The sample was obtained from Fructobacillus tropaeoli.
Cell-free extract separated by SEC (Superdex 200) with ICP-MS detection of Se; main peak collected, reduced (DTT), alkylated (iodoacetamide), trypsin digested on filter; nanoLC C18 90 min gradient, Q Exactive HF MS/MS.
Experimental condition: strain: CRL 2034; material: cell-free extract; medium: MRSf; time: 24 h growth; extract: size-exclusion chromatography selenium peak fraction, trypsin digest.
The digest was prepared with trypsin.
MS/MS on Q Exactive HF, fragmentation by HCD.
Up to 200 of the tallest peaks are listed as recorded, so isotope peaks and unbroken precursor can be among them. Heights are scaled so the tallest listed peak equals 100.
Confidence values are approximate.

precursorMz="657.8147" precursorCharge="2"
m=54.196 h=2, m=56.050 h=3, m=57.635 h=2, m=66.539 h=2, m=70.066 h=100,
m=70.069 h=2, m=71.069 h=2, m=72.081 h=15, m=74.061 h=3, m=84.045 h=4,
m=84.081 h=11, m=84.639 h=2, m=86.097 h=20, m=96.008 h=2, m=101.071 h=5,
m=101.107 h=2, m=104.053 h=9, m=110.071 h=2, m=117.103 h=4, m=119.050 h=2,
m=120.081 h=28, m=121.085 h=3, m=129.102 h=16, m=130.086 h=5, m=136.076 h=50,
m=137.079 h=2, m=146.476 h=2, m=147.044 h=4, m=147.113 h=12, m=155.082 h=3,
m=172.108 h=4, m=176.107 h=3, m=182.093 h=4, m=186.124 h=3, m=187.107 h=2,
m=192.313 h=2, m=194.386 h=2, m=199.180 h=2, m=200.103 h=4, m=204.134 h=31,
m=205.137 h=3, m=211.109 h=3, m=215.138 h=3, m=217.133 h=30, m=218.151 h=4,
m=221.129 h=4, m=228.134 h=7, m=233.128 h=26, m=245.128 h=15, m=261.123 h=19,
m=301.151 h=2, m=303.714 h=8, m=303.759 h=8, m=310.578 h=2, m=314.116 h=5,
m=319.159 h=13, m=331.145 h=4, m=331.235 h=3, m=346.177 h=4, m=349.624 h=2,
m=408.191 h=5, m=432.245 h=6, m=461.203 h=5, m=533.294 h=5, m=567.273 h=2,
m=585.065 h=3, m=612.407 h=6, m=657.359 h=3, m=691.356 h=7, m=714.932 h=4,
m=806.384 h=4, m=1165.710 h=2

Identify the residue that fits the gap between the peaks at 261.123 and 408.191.
Subtraction gives 147.068, which matches the residue mass of phenylalanine (F) (147.068).

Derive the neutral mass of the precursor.
Evaluating 2 × (m/z − 1.00728) gives 1313.615 Da.

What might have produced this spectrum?
1. YPFTDGTTLN[+0.9840]GK - very high

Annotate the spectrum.
147.11 y1, 204.13 y2, 319.16 y3, 432.25 y4, 533.29 y5, 691.36 y7, 806.38 y8, 261.12 b2, 408.19 b3, 129.10 y1-18, 130.09 y1-17, 186.12 y2-18, 187.11 y2-17, 301.15 y3-18, 567.27 y11-18(2+), 233.13 a2, 215.14 internal TL, 217.13 internal PF-28, 245.13 internal PF, 346.18 internal PFT, 461.20 internal PFTD, 70.07 immonium P, 74.06 immonium T, 84.08 immonium K-17, 86.10 immonium L/I, 101.11 immonium K, 120.08 immonium F, 136.08 immonium Y, 71.07 immonium P 13C, 121.09 immonium F 13C, 137.08 immonium Y 13C, 205.14 y2 13C

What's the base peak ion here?
At m/z 70.066: immonium P, corresponding to the immonium ion of proline.

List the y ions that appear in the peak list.
y1, y2, y3, y4, y5, y7 and y8.

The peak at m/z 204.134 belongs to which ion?
m/z: 204.134 | Ion: y2 | Description: the last 2 residues (GK), charge 1+